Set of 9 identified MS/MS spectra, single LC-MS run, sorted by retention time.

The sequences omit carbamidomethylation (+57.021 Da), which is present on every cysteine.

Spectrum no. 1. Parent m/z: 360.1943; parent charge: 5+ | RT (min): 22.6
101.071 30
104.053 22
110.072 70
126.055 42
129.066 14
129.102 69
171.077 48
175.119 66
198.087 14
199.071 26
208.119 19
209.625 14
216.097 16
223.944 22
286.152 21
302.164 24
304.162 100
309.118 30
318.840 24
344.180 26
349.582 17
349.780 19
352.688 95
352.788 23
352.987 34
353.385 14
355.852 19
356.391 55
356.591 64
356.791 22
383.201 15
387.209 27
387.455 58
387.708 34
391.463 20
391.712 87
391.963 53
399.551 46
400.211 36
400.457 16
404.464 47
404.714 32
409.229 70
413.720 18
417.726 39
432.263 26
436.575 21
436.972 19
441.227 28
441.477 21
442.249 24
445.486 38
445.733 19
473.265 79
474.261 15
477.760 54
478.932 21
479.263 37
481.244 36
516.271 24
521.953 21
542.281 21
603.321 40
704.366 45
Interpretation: QSQQKLEHLTGNKER isolated at M+1, fairly high, 90%
Modified residues: none | Molecular formula: C74H126N26O26 | Explained intensity: 44% | Neutral mass: 1795.935 Da (M+1 peak)
Interpreted peaks: [(175.119, "y1"), (304.162, "y2"), (603.321, "y5"), (302.164, "y5++"), (704.366, "y6"), (352.688, "y6++"), (409.229, "y7++"), (477.760, "y8++"), (318.840, "y8+++"), (542.281, "y9++"), (399.551, "y10+++"), (442.249, "y11+++"), (216.097, "b2"), (286.152, "y2-H2O"), (208.119, "y3-NH3++"), (198.087, "b2-H2O"), (199.071, "b2-NH3"), (481.244, "b8-H2O++"), (101.071, "a1"), (356.391, "p-H2O^5"), (356.591, "p-NH3^5"), (110.072, "immonium H"), (356.791, "p-NH3^5 iso1")]

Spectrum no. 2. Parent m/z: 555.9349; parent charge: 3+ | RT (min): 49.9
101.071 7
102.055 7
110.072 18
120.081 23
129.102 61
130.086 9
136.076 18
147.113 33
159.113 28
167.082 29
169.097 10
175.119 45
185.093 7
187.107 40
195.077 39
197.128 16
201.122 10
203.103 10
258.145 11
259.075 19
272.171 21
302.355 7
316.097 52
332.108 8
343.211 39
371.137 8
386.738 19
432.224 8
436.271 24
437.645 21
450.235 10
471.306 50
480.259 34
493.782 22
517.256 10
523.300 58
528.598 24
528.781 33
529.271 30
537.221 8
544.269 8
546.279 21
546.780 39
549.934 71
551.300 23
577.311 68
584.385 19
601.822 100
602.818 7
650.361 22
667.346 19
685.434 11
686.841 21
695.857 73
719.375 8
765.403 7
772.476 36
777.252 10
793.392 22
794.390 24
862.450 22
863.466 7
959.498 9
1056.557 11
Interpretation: QM(+15.99)GMTDDVSTIKAPR, high, 99%
Modified residues: oxidation on M2 | Molecular formula: C67H116N20O25S2 | Error: -2.0 ppm | Explained intensity: 48% | Neutral mass: 1664.783 Da
Interpreted peaks: [(175.119, "y1"), (272.171, "y2"), (343.211, "y3"), (471.306, "y4"), (584.385, "y5"), (685.434, "y6"), (772.476, "y7"), (386.738, "y7++"), (436.271, "y8++"), (493.782, "y9++"), (551.300, "y10++"), (601.822, "y11++"), (667.346, "y12++"), (695.857, "y13++"), (686.841, "y13-H2O++"), (259.075, "b2-NH3"), (316.097, "b3-NH3"), (777.252, "b7-H2O"), (101.071, "a1"), (549.934, "p-H2O+++"), (159.113, "int(VS-CO)"), (169.097, "int(AP)"), (187.107, "int(VS)"), (332.108, "int(TDD)")]

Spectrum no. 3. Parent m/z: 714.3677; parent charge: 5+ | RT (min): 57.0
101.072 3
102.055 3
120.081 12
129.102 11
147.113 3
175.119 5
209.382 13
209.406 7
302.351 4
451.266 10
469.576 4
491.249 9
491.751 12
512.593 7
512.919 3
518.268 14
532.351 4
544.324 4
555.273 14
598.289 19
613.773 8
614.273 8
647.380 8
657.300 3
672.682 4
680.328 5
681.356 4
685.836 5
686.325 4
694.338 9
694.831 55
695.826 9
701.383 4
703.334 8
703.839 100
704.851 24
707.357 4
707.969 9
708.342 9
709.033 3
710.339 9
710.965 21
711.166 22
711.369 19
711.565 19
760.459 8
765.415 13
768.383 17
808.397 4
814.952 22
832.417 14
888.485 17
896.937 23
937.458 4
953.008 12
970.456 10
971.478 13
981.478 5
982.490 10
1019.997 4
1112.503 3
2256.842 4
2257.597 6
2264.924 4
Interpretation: RKEELAQSQHAQEQEFVQKQQQELDGSLKK, fairly high, 90%
Modified residues: none | Molecular formula: C151H247N47O53 | Error: -1.6 ppm | Explained intensity: 46% | Neutral mass: 3566.802 Da
Interpreted peaks: [(147.113, "y1"), (532.351, "y5"), (647.380, "y6"), (760.459, "y7"), (701.383, "y12++"), (765.415, "y13++"), (814.952, "y14++"), (888.485, "y15++"), (953.008, "y16++"), (971.478, "y25+++"), (469.576, "b12+++"), (768.383, "b13++"), (512.593, "b13+++"), (832.417, "b14++"), (555.273, "b14+++"), (896.937, "b15++"), (598.289, "b15+++"), (970.456, "b16++"), (1019.997, "b17++"), (680.328, "b17+++"), (808.397, "b20+++"), (129.102, "y1-H2O"), (710.965, "p-NH3^5"), (101.072, "immonium Q"), (102.055, "immonium E"), (120.081, "immonium F"), (711.166, "p-NH3^5 iso1"), (711.369, "p-NH3^5 iso2"), (711.565, "p-NH3^5 iso3")]

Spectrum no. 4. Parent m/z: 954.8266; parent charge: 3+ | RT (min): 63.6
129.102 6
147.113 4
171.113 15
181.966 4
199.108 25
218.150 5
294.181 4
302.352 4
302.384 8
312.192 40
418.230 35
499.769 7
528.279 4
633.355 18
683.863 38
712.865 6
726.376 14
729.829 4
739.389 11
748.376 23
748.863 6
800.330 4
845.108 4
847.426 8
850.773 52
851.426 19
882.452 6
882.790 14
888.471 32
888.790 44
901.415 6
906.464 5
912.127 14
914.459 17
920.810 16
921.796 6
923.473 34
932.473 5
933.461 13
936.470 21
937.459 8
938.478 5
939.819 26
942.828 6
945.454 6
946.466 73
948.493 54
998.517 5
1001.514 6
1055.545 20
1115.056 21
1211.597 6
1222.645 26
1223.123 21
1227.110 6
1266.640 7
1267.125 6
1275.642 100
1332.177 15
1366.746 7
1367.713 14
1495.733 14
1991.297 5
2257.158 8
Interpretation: TPLPTLNERDTEQPTLGHLDSKPSSK isolated at M+1, fairly high, 90%
Modified residues: none | Molecular formula: C122H201N35O44 | Explained intensity: 54% | Neutral mass: 2861.458 Da (M+1 peak)
Interpreted peaks: [(147.113, "y1"), (418.230, "y4"), (633.355, "y6"), (748.376, "y7"), (998.517, "y9"), (499.769, "y9++"), (1055.545, "y10"), (528.279, "y10++"), (1366.746, "y13"), (683.863, "y13++"), (1227.110, "y22++"), (1275.642, "y23++"), (1332.177, "y24++"), (920.810, "y25+++"), (199.108, "b2"), (312.192, "b3"), (1495.733, "b13"), (847.426, "b15++"), (932.473, "b17++"), (1115.056, "b20++"), (1222.645, "b22++"), (129.102, "y1-H2O"), (739.389, "y14-NH3++"), (1266.640, "y23-H2O++"), (1267.125, "y23-NH3++"), (294.181, "b3-H2O"), (923.473, "b17-H2O++"), (171.113, "a2"), (948.493, "p-H2O+++")]

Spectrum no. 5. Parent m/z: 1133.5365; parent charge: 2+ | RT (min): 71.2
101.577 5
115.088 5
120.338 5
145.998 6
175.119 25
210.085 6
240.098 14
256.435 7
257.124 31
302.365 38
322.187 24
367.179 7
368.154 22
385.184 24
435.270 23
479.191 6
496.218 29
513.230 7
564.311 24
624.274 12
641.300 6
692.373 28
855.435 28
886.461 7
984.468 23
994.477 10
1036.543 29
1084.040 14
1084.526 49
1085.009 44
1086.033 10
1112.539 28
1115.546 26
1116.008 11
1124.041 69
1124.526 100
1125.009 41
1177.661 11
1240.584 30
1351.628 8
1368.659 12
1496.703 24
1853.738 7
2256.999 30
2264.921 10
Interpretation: QQQQQQQQQQEYQELFR isolated at M+1, fairly high, 90%
Modified residues: none | Molecular formula: C95H145N31O34 | Explained intensity: 61% | Neutral mass: 2265.058 Da (M+1 peak)
Interpreted peaks: [(175.119, "y1"), (322.187, "y2"), (435.270, "y3"), (564.311, "y4"), (692.373, "y5"), (855.435, "y6"), (984.468, "y7"), (1112.539, "y8"), (1240.584, "y9"), (1368.659, "y10"), (1496.703, "y11"), (257.124, "b2"), (385.184, "b3"), (641.300, "b5"), (1351.628, "y10-NH3"), (240.098, "b2-NH3"), (367.179, "b3-H2O"), (368.154, "b3-NH3"), (496.218, "b4-NH3"), (624.274, "b5-NH3"), (1124.041, "p-H2O++"), (1124.526, "p-NH3++")]

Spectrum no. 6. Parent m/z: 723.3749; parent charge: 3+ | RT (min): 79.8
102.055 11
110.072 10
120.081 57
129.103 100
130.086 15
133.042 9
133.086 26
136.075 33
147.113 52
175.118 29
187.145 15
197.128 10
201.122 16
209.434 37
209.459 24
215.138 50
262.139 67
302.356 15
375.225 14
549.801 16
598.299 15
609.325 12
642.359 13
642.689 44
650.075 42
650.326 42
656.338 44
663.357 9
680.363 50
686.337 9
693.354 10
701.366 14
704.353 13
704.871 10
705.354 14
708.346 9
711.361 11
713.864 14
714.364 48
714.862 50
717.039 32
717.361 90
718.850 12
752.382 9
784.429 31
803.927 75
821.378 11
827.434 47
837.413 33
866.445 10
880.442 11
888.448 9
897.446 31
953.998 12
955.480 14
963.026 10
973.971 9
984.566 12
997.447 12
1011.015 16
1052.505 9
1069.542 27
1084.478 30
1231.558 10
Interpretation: EREQIKSLNNQFASFIDK isolated at M+1, fairly high, 90%
Modified residues: none | Molecular formula: C95H151N27O31 | Explained intensity: 50% | Neutral mass: 2167.103 Da (M+1 peak)
Interpreted peaks: [(147.113, "y1"), (262.139, "y2"), (375.225, "y3"), (609.325, "y5"), (680.363, "y6"), (827.434, "y7"), (955.480, "y8"), (1069.542, "y9"), (656.338, "b5"), (784.429, "b6"), (549.801, "b9++"), (1011.015, "b17++"), (129.103, "y1-H2O"), (130.086, "y1-NH3"), (1052.505, "y9-NH3"), (803.927, "y14-H2O++"), (598.299, "b10-NH3++"), (888.448, "b15-NH3++"), (102.055, "a1"), (717.039, "p-H2O+++"), (717.361, "p-NH3+++"), (201.122, "int(SL)"), (120.081, "immonium F")]

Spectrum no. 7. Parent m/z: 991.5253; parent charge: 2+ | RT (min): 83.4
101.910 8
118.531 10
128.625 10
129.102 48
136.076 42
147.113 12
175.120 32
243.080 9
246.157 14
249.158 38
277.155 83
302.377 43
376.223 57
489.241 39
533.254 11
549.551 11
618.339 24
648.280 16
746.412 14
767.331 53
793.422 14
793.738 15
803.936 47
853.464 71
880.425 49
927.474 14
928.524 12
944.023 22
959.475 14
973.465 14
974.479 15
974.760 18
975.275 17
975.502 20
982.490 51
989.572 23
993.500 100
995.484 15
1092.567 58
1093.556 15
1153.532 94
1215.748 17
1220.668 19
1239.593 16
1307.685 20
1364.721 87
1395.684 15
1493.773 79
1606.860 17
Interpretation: YIVLEGSKVLIYDNEAR, fairly high, 90%
Modified residues: none | Molecular formula: C90H144N22O28 | Error: -8.1 ppm | Explained intensity: 64% | Neutral mass: 1981.036 Da
Interpreted peaks: [(175.120, "y1"), (246.157, "y2"), (489.241, "y4"), (767.331, "y6"), (880.425, "y7"), (993.500, "y8"), (1092.567, "y9"), (1220.668, "y10"), (1307.685, "y11"), (1364.721, "y12"), (1493.773, "y13"), (1606.860, "y14"), (803.936, "y14++"), (853.464, "y15++"), (277.155, "b2"), (376.223, "b3"), (618.339, "b5"), (989.572, "b9"), (1215.748, "b11"), (975.502, "y8-H2O"), (249.158, "a2"), (136.076, "immonium Y")]

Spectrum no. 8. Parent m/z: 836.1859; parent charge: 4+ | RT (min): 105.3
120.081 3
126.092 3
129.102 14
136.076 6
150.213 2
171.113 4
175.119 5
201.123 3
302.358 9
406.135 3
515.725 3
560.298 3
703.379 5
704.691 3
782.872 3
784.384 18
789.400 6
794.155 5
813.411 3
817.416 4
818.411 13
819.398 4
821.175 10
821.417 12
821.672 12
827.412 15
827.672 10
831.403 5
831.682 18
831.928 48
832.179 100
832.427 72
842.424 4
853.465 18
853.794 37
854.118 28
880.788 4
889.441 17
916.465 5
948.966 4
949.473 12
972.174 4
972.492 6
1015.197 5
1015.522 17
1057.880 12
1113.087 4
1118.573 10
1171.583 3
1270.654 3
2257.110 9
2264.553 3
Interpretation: (+42.01)-KQELQDERDSLAAQLEITLTKADSEQLAR, fairly high, 90%
Modified residues: acetylation on the N-terminus | Molecular formula: C140H237N41O53 | Error: +1.0 ppm | Explained intensity: 63% | Neutral mass: 3340.714 Da
Interpreted peaks: [(175.119, "y1"), (703.379, "y6"), (818.411, "y7"), (889.441, "y8"), (1118.573, "y10"), (853.465, "y23+++"), (972.174, "y26+++"), (1015.197, "y27+++"), (1057.880, "y28+++"), (171.113, "b1"), (784.384, "b6"), (948.966, "b16++"), (1270.654, "y23-H2O++"), (819.398, "b14-NH3++"), (831.682, "p-H2O++++"), (831.928, "p-NH3++++"), (832.179, "p-NH3++++ iso1"), (832.427, "p-NH3++++ iso2"), (853.794, "y23+++ iso1")]

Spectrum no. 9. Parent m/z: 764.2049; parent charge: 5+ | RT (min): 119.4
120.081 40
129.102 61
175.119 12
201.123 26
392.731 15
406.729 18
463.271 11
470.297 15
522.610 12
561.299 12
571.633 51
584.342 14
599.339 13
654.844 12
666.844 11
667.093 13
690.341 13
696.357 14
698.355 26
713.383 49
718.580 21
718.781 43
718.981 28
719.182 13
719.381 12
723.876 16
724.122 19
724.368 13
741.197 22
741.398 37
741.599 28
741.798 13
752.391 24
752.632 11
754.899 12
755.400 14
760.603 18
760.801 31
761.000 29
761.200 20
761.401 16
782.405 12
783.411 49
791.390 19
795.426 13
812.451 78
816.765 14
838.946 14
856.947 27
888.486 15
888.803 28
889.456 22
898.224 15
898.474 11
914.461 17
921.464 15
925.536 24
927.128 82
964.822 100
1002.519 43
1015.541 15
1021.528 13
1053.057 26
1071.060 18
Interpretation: DLKLENVLLDSEGHIVLTDFGLSKEFLTEEKER, high, 99%
Modified residues: none | Molecular formula: C170H274N42O57 | Error: +1.3 ppm | Explained intensity: 80% | Neutral mass: 3815.988 Da
Interpreted peaks: [(175.119, "y1"), (561.299, "y4"), (690.341, "y5"), (791.390, "y6"), (654.844, "y10++"), (698.355, "y11++"), (754.899, "y12++"), (783.411, "y13++"), (522.610, "y13+++"), (856.947, "y14++"), (571.633, "y14+++"), (914.461, "y15++"), (1021.528, "y17++"), (1071.060, "y18++"), (816.765, "y21+++"), (927.128, "y24+++"), (964.822, "y25+++"), (1002.519, "y26+++"), (718.580, "y31^5"), (741.197, "y32^5"), (470.297, "b4"), (599.339, "b5"), (713.383, "b6"), (812.451, "b7"), (406.729, "b7++"), (925.536, "b8"), (463.271, "b8++"), (782.405, "b14++"), (838.946, "b15++"), (888.486, "b16++"), (1053.057, "b19++"), (696.357, "b6-NH3"), (795.426, "b7-NH3"), (201.123, "a2"), (760.603, "p-H2O^5"), (760.801, "p-NH3^5"), (120.081, "immonium F"), (718.781, "y31^5 iso1"), (718.981, "y31^5 iso2"), (719.182, "y31^5 iso3"), (741.398, "y32^5 iso1"), (741.599, "y32^5 iso2"), (741.798, "y32^5 iso3"), (755.400, "y12++ iso1"), (761.000, "p-NH3^5 iso1"), (761.200, "p-NH3^5 iso2"), (761.401, "p-NH3^5 iso3")]

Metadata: The sample originates from Homo sapiens. Sample details: material: cultured breast cancer cells. Peptides were produced with trypsin as the protease. Frag. method: HCD.